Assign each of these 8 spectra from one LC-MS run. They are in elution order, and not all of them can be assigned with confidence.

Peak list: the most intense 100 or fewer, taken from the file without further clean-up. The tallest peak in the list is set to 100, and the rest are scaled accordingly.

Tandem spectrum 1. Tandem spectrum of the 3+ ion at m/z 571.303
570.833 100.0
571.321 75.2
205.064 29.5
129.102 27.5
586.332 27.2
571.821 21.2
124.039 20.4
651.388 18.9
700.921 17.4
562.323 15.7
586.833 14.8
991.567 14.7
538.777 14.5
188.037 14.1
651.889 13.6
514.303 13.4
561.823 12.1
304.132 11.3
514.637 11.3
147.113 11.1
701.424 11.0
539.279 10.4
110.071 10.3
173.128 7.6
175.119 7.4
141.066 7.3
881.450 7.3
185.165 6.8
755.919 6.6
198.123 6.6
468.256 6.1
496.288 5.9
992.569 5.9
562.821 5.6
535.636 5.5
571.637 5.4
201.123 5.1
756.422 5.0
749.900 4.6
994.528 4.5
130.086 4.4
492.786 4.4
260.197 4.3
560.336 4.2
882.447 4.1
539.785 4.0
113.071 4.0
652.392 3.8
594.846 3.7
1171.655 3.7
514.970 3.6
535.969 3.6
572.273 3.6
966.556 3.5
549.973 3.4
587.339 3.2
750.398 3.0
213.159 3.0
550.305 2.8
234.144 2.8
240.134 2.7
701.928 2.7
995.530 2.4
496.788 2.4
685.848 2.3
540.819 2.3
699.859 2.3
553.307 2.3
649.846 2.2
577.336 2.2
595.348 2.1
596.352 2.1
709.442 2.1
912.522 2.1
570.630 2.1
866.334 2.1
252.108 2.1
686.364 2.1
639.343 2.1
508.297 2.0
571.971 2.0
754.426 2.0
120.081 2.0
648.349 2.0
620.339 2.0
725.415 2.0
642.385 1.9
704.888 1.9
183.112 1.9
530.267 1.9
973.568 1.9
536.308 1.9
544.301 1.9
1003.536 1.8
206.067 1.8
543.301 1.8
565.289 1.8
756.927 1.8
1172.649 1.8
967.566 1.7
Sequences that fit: no reliable match

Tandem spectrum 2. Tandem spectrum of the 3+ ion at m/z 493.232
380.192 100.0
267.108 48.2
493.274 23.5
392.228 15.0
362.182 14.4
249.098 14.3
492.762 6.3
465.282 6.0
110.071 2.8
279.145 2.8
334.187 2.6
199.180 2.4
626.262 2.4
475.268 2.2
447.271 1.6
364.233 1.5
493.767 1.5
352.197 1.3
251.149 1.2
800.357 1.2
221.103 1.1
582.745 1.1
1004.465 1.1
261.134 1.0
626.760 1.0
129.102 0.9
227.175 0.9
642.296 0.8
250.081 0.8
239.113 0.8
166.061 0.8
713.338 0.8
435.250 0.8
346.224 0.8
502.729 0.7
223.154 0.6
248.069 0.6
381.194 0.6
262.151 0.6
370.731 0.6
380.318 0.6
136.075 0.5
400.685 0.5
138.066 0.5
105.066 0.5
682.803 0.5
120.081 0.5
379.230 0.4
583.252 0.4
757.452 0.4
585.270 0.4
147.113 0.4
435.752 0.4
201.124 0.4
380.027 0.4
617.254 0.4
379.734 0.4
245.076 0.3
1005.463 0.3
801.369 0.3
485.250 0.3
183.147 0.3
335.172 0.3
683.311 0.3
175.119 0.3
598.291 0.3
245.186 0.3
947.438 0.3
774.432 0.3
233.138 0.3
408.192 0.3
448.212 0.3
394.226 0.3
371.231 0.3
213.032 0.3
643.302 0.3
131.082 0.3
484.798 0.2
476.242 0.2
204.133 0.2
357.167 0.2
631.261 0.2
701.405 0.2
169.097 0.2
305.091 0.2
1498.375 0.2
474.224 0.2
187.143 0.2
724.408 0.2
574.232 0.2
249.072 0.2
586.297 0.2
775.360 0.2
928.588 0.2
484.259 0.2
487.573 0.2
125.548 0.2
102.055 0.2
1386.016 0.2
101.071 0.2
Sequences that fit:
1. ILSC[Carbamidomethyl]GFSAGHGESR (prob. 85%)
Modifications: carbamidomethylation on C4
Chemical formula: C61H96N20O21S
Matched intensity: 7%
Cleavages seen: 12 of 13
Fragment annotation:
110.071  imm(H)
199.180  a2
626.262  y12++
800.357  y8
582.745  y11++
1004.465  y10
626.760  y12++ iso1
227.175  b2
642.296  y6
713.338  y7
502.729  y10++
262.151  y2
400.685  y8++
682.803  y13++
120.081  imm(F)
583.252  y11++ iso1
585.270  y5
617.254  y12-H2O++
1005.463  y10 iso1
683.311  y13++ iso1
175.119  y1
947.438  y9
448.212  y4
643.302  y6 iso1
357.167  y7++
474.224  y9++
574.232  y11-NH3++
102.055  imm(E)

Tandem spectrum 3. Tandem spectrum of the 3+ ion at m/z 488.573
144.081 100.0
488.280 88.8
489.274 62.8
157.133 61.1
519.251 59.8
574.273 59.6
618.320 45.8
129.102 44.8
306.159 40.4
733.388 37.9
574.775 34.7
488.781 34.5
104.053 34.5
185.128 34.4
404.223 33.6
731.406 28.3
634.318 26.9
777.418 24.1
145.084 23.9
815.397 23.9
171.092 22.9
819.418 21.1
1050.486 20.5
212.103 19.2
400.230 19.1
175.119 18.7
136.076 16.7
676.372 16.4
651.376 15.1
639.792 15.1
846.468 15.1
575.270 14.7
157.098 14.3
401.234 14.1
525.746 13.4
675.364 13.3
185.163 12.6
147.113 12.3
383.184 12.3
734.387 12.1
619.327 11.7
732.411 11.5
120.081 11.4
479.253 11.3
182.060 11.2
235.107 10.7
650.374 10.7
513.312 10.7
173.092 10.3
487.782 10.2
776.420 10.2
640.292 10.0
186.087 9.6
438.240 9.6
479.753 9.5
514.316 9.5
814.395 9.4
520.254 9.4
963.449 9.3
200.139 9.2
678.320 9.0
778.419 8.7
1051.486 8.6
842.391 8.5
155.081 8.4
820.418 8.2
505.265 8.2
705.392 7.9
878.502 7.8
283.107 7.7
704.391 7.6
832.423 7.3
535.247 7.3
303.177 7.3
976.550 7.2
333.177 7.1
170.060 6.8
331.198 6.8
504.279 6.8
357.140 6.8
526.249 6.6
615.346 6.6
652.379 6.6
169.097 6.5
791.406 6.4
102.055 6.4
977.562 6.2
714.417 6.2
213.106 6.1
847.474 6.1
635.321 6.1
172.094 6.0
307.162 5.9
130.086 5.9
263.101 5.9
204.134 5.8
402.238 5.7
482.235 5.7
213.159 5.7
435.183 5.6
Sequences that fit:
1. AIMPSGDIEKDMR as its M+1 isotope (prob. 99%)
Modifications: none
Chemical formula: C60H103N17O21S2
Matched intensity: 25%
Cleavages seen: 8 of 12
Fragment annotation:
157.133  a2
574.273  y10++
306.159  y2
574.775  y10++ iso1
104.053  imm(M)
185.128  b2
1050.486  y9
175.119  y1
639.792  y11++
525.746  y9++
383.184  y10+++
640.292  y11++ iso1
963.449  y8
678.320  y5
1051.486  y9 iso1
357.140  int PSGD
526.249  y9++ iso1
791.406  y6
102.055  imm(E)
307.162  y2 iso1
482.235  y8++

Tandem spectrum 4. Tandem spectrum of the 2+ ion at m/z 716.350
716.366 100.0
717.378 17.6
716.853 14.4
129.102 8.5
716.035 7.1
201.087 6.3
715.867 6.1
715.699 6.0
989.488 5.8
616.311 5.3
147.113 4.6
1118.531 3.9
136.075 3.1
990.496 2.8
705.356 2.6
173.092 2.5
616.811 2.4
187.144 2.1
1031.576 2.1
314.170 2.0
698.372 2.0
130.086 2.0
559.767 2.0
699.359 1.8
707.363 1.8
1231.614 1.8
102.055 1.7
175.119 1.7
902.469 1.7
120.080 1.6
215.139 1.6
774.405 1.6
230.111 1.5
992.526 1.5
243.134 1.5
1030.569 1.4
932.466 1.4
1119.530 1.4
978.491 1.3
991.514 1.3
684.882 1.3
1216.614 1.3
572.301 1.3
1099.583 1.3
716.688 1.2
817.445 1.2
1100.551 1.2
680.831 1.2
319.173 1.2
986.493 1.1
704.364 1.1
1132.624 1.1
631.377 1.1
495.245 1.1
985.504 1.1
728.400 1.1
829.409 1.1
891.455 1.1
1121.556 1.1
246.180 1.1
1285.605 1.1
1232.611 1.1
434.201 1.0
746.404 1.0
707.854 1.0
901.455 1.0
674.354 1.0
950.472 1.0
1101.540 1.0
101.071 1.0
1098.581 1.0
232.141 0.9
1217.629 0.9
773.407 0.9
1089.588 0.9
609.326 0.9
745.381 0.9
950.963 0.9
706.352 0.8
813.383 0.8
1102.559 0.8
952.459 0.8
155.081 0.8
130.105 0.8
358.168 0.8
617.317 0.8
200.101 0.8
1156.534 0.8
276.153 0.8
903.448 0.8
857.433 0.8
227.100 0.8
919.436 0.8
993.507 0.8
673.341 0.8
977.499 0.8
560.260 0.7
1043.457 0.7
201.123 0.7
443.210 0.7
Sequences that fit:
1. AELEGDADKNLEK (prob. 99%)
Modifications: none
Chemical formula: C59H98N16O25
Matched intensity: 23%
Cleavages seen: 11 of 12
Termini: one end was not made by the enzyme
Fragment annotation:
129.102  y1-H2O
201.087  b2
989.488  y9
616.311  y11++
147.113  y1
1118.531  y10
990.496  y9 iso1
173.092  a2
616.811  y11++ iso1
314.170  b3
130.086  y1-NH3
559.767  y10++
1231.614  y11
102.055  imm(E)
932.466  y8
1119.530  y10 iso1
817.445  y7
680.831  y12++
631.377  y5
495.245  y9++
728.400  y6-H2O
1285.605  b12
1232.611  y11 iso1
746.404  y6
130.105  y1-H2O iso1
358.168  int DKN
617.317  y11++ iso2
1156.534  b11
276.153  y2
1043.457  b10
443.210  b4

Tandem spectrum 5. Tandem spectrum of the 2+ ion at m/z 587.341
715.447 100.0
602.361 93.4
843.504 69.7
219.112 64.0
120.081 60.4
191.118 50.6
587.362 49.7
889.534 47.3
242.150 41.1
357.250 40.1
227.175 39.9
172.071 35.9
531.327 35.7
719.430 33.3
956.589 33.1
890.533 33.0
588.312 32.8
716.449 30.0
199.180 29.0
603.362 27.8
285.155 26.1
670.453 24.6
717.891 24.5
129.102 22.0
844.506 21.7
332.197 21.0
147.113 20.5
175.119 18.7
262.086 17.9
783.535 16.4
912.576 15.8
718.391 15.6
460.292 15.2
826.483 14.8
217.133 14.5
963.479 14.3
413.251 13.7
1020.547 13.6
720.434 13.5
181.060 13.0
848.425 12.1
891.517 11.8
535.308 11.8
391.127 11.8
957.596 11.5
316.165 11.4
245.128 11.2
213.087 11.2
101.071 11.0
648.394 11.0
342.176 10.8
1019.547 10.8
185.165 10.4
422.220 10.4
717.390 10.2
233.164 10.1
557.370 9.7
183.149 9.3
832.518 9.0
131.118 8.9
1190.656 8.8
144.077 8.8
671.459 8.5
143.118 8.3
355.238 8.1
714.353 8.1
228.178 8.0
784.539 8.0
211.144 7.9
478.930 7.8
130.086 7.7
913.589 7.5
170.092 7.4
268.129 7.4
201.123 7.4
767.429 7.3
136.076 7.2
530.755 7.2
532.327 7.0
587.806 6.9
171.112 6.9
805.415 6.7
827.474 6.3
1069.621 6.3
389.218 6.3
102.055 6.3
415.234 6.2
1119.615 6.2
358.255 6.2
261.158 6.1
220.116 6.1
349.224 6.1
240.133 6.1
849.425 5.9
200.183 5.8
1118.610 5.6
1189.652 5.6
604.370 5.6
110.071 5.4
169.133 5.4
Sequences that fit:
1. NGLGIAIISTSK (prob. 99%)
Modifications: none
Chemical formula: C51H92N14O17
Matched intensity: 17%
Cleavages seen: 8 of 11
Termini: one end was not made by the enzyme
Fragment annotation:
889.534  y9
172.071  b2
719.430  y7
890.533  y9 iso1
285.155  b3
129.102  y1-H2O
147.113  y1
720.434  y7 iso1
535.308  y5
648.394  y6
342.176  b4
422.220  y4
832.518  y8
144.077  a2
130.086  y1-NH3
268.129  b3-NH3

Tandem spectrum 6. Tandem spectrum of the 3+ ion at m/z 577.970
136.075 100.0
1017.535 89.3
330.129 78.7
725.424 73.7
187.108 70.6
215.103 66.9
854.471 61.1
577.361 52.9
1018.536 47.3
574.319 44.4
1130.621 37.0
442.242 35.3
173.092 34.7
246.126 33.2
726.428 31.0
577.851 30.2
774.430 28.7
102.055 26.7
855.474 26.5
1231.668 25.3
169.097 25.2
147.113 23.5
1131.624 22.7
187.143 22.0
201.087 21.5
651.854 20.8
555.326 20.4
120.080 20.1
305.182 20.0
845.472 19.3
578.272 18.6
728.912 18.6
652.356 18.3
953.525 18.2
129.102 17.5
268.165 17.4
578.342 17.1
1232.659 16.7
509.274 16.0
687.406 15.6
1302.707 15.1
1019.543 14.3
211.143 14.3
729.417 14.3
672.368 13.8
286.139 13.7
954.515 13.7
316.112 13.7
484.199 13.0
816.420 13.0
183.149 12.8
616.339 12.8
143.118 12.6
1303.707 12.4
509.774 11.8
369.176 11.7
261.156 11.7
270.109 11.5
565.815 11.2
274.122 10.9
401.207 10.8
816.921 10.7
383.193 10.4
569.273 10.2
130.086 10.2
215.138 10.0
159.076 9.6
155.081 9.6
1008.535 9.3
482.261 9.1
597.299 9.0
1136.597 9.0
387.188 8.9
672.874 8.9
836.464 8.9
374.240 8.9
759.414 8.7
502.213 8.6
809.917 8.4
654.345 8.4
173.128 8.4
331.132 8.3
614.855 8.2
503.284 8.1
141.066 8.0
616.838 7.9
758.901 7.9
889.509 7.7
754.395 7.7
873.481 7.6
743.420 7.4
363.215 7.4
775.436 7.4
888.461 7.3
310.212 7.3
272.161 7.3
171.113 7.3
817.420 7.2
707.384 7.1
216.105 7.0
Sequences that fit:
1. VDDVATLYEGLIHGTK as its M+1 isotope (prob. 99%)
Modifications: none
Chemical formula: C77H123N19O26
Matched intensity: 63%
Cleavages seen: 13 of 15
Fragment annotation:
136.075  imm(Y)
1017.535  y9
330.129  b3
725.424  y7
187.108  a2
215.103  b2
854.471  y8
1018.536  y9 iso1
1130.621  y10
442.242  y4
173.092  int AT
726.428  y7 iso1
102.055  imm(E)
855.474  y8 iso1
1231.668  y11
147.113  y1
1131.624  y10 iso1
187.143  int TL-CO
651.854  y12++
555.326  y5
305.182  y3
652.356  y12++ iso1
129.102  y1-H2O
509.274  y9++
1302.707  y12
1019.543  y9 iso2
286.139  int DVA
816.420  y15++
616.339  y11++
143.118  int VA-CO
1303.707  y12 iso1
509.774  y9++ iso1
565.815  y10++
816.921  y15++ iso1
130.086  y1-NH3
215.138  int TL
159.076  int GT
155.081  int AT-H2O
387.188  int DVAT
836.464  y8-H2O
331.132  b3 iso1
141.066  int GT-H2O
616.838  y11++ iso1
758.901  y14++
363.215  y7++
272.161  int VAT
171.113  int VA
817.420  y15++ iso2
216.105  b2 iso1

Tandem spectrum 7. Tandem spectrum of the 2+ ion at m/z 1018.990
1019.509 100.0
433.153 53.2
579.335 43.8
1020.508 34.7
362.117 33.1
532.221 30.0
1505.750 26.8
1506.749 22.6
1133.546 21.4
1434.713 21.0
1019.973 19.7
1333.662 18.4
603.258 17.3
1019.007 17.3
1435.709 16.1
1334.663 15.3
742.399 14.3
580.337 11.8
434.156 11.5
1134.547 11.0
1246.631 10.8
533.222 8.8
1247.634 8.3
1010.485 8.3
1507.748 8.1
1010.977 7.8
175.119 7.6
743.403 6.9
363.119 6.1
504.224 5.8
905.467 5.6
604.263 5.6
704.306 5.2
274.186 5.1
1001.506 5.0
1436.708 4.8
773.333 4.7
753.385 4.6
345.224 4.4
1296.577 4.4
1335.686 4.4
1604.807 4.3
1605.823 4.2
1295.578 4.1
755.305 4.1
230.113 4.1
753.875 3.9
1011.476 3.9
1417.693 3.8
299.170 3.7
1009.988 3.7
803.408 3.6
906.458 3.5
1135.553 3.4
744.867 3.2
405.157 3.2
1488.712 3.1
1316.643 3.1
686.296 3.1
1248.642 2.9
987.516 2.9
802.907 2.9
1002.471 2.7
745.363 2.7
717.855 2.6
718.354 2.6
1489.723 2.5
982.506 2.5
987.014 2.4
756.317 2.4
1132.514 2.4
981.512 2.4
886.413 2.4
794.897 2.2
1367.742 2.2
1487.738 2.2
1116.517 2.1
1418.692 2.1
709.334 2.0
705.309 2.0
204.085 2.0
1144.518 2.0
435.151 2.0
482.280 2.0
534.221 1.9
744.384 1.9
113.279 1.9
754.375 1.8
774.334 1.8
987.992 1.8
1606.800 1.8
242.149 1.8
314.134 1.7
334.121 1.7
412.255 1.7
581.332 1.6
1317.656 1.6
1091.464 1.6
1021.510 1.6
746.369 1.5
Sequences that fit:
1. C[Pyro-carbamidomethyl]FAAVATSLNNYYPHAVR (prob. 70%)
Fragment annotation:
433.153  b4
579.335  y5
362.117  b3
532.221  b5
1505.750  y13
1506.749  y13 iso1
1133.546  y9
1434.713  y12
1333.662  y11
603.258  b6
1435.709  y12 iso1
1334.663  y11 iso1
742.399  y6
580.337  y5 iso1
434.156  b4 iso1
1134.547  y9 iso1
1246.631  y10
533.222  b5 iso1
1247.634  y10 iso1
1010.485  prec-H2O++ iso1
1507.748  y13 iso2
175.119  y1
743.403  y6 iso1
363.119  b3 iso1
504.224  a5
905.467  y7
604.263  b6 iso1
704.306  b7
274.186  y2
1436.708  y12 iso2
773.333  b8-H2O
753.385  y13++
345.224  y3
1296.577  b12 iso1
1604.807  y14
1605.823  y14 iso1
1295.578  b12
1417.693  y12-NH3
1009.988  prec-H2O++
803.408  y14++ iso1
1135.553  y9 iso2
744.867  y13-NH3++
405.157  a4
1488.712  y13-NH3
1316.643  y11-NH3
686.296  b7-H2O
1248.642  y10 iso2
802.907  y14++
1002.471  y8-NH3
745.363  y13-NH3++ iso1
717.855  y12++
718.354  y12++ iso1
1489.723  y13-NH3 iso1
1132.514  b11
886.413  b9-H2O
1487.738  y13-H2O
1116.517  y9-NH3
1418.692  y12-NH3 iso1
705.309  b7 iso1
482.280  y4
534.221  b5 iso2
774.334  b8-H2O iso1
242.149  int AAV
334.121  a3
1317.656  y11-NH3 iso1

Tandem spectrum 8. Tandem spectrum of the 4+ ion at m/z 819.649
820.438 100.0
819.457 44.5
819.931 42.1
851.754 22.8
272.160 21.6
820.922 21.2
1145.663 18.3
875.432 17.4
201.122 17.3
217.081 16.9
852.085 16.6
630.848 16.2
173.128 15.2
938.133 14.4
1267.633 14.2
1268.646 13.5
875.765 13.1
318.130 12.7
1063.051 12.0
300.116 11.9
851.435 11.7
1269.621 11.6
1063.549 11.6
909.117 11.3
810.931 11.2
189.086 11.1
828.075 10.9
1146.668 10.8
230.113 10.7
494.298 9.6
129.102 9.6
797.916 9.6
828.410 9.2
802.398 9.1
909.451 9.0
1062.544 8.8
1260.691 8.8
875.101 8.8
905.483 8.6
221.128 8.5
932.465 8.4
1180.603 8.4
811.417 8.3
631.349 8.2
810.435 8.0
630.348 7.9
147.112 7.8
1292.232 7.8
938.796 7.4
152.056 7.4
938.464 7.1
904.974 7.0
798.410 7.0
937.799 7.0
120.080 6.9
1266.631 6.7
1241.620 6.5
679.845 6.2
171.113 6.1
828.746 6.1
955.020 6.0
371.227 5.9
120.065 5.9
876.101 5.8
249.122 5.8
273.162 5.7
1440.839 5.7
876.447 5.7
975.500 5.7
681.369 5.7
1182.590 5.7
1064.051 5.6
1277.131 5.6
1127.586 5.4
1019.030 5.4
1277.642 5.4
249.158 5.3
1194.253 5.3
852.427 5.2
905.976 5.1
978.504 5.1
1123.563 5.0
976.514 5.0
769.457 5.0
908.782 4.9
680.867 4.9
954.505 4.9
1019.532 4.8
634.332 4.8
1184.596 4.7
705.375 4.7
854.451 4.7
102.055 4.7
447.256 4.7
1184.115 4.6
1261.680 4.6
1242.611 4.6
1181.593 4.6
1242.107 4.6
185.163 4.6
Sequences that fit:
1. SETFSTAADNQSEVTIHVLQGERPM[Oxidation]AAQNK (prob. 70%)
Fragment annotation:
875.432  y24+++ iso1
217.081  b2
938.133  y26+++ iso1
1267.633  y23-H2O++
875.765  y24+++ iso2
318.130  b3
1063.051  y19++ iso1
300.116  b3-H2O
1063.549  y19++ iso2
909.117  y25+++ iso1
189.086  a2
129.102  y1-H2O
797.916  y14++
909.451  y25+++ iso2
1062.544  y19++
875.101  y24+++
905.483  y16++ iso1
147.112  y1
938.796  y26+++ iso3
938.464  y26+++ iso2
904.974  y16++
937.799  y26+++
120.080  imm(F)
679.845  y12++
876.101  y24+++ iso3
1182.590  y11-CH4SO iso1
1064.051  y19++ iso3
1019.030  y18++
908.782  y25+++
954.505  y17++
1019.532  y18++ iso1
854.451  y15++
102.055  imm(E)
1181.593  y11-CH4SO

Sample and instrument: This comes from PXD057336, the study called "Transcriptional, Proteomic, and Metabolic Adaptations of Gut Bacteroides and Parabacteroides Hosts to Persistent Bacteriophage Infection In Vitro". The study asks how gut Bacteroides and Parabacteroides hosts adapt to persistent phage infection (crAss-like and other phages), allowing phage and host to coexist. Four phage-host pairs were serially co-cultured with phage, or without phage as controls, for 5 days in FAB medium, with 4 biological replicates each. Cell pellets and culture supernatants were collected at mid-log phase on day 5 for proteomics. Peptides were generated by digestion with trypsin. Recorded with HCD fragmentation (instrument: Orbitrap Exploris 480).